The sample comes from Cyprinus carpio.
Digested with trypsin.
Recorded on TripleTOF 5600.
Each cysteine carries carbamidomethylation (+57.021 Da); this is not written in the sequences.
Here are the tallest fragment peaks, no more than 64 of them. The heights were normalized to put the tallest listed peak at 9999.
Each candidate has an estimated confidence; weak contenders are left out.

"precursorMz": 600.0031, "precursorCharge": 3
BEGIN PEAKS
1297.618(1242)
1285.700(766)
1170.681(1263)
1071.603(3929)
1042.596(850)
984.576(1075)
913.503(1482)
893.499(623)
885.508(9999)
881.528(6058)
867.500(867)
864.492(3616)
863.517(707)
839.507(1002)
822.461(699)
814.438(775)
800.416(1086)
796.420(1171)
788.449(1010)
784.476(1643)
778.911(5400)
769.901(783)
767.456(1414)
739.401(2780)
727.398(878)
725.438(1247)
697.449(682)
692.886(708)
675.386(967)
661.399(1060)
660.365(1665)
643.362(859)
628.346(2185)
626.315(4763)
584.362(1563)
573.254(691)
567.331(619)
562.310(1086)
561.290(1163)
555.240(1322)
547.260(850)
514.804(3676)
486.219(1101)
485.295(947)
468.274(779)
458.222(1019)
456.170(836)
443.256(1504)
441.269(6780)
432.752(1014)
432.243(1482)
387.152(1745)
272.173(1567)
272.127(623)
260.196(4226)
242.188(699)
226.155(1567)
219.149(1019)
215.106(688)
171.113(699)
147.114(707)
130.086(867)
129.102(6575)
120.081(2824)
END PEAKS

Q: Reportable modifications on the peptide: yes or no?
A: No, none to report.

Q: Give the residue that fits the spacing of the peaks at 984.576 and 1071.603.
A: Between the peaks lies a gap of 87.027, matching serine (S), for which the residue mass is 87.032.

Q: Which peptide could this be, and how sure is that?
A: LKGDVDVSVPKVEGDIK (99%)

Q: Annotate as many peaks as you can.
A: 147.114 is y1 | 260.196 is y2 | 432.243 is y4 | 561.290 is y5 | 660.365 is y6 | 788.449 is y7 | 885.508 is y8 | 443.256 is y8++ | 984.576 is y9 | 1071.603 is y10 | 1170.681 is y11 | 1285.700 is y12 | 643.362 is y12++ | 692.886 is y13++ | 778.911 is y15++ | 562.310 is y16+++ | 242.188 is b2 | 727.398 is b7 | 814.438 is b8 | 913.503 is b9 | 769.901 is b15++ | 129.102 is y1-H2O | 130.086 is y1-NH3 | 867.500 is y8-H2O | 796.420 is b8-H2O | 272.127 is int(GDV) | 387.152 is int(GDVD) | 626.315 is int(PKVEGD)